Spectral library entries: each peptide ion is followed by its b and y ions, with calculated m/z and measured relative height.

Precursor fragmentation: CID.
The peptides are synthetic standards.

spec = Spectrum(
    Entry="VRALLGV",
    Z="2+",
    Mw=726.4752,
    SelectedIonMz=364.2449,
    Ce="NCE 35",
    msms=[(118.086,9,"y1"),(175.108,51,"y2"),(256.177,6,"b2"),(288.192,19,"y3"),(305.705,6,"b6++"),(314.711,3,"y6++"),(327.214,1,"b3"),(440.298,24,"b4"),(472.313,7,"y5"),(553.382,100,"b5"),(610.404,45,"b6"),(628.414,3,"y6")]
)

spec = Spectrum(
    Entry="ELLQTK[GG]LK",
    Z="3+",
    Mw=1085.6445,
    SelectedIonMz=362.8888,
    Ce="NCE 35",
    msms=[(147.113,11,"y1"),(243.134,16,"b2"),(251.671,19,"y3++"),(260.197,69,"y2"),(302.195,7,"y4++"),(356.218,100,"b3"),(414.235,92,"b6++"),(422.766,10,"y6++"),(470.777,45,"b7++"),(479.308,28,"y7++"),(484.277,7,"b4"),(502.335,8,"y3"),(585.324,4,"b5"),(603.382,4,"y4"),(731.441,5,"y5")]
)

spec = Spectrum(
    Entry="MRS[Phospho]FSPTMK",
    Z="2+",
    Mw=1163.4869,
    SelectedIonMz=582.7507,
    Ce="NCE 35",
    msms=[(238.631,1,"y4++"),(278.153,13,"y2"),(282.147,4,"y5++"),(288.149,17,"b2"),(301.611,1,"b4++"),(355.681,5,"y6++"),(379.201,6,"y3"),(393.654,14,"b6++"),(439.180,5,"y7++"),(444.178,5,"b7++"),(455.147,30,"b3"),(476.254,100,"y4"),(509.698,10,"b8++"),(517.230,15,"y8++"),(563.286,63,"y5"),(689.248,25,"b5"),(710.354,37,"y6"),(786.300,6,"b6"),(877.353,15,"y7"),(887.348,12,"b7"),(1018.389,20,"b8")]
)